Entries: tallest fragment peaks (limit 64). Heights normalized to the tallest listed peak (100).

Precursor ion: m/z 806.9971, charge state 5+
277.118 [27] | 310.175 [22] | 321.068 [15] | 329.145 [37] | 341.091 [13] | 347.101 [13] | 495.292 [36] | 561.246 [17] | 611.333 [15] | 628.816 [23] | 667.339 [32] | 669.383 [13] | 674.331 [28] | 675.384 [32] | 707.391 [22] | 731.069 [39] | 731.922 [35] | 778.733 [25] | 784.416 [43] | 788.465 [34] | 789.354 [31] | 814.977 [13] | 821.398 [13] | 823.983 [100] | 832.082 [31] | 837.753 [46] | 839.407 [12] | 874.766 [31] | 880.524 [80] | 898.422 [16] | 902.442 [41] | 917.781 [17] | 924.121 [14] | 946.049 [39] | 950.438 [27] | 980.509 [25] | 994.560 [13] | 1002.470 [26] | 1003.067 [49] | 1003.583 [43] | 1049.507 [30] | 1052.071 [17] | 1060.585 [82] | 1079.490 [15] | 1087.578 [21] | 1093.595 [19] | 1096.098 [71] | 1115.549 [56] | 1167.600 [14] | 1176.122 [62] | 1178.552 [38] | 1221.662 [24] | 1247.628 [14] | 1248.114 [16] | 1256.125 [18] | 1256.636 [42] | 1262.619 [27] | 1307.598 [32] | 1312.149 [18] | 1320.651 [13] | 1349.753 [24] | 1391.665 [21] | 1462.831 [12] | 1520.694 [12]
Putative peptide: NVDIPHYYLFEEC[Carbamidomethyl]C[Carbamidomethyl]ADNMLALIKQLNAKGDGKYK
ID confidence: 99%
PTMs: carbamidomethylation on C13 and carbamidomethylation on C14; Calculated mass: 4029.9427 Da; Intensity explained: 79%; Bonds covered: 23 of 33; Observed mass: 4029.949 Da; Stretches of unproven order: N1-D3, I4-Y7, N26-K28, G29-D30, G31-K32, Y33-K34
Peak labels: 823.98 [y15++] | 1060.59 [y19++] | 880.52 [y16++] | 1096.10 [y20++] | 1176.12 [y21++] | 1115.55 [b9] | 1003.07 [y18++] | 837.75 [y22+++] | 784.42 [y21+++] | 1003.58 [y18++ 13C] | 1256.64 [y22++ 13C] | 946.05 [y17++] | 731.07 [y20+++] | 329.15 [b3] | 495.29 [y4] | 731.92 [y13++] | 788.47 [y14++] | 675.38 [y12++] | 667.34 [y6] | 674.33 [internal-PHYYL] | 1262.62 [b10] | 277.12 [internal-FE] | 1002.47 [b8] | 980.51 [y9] | 1349.75 [y12] | 1221.66 [y11] | 310.18 [y2] | 707.39 [y19+++] | 1087.58 [y20-NH3++] | 1391.67 [b11] | 1093.60 [y10] | 1312.15 [y23-NH3++] | 1256.13 [y22++] | 561.25 [internal-PHYY] | 1052.07 [y19-NH3++] | 1248.11 [y22-NH3++ 13C] | 611.33 [y11++] | 321.07 [internal-C[Carbamidomethyl]C[Carbamidomethyl]] | 1247.63 [y22-NH3++] | 1167.60 [y21-NH3++] | 814.98 [y15-H2O++] | 821.40 [b7-H2O] | 347.10 [internal-C[Carbamidomethyl]AD] | 994.56 [y18-NH3++] | 1320.65 [y23++] | 1462.83 [y13] | 839.41 [b7] | 1520.69 [b12]

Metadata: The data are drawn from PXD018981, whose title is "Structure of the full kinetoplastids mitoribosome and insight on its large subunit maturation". The study covers Leishmania tarentolae and Trypanosoma cruzi cruzi. Data were collected on Q Exactive.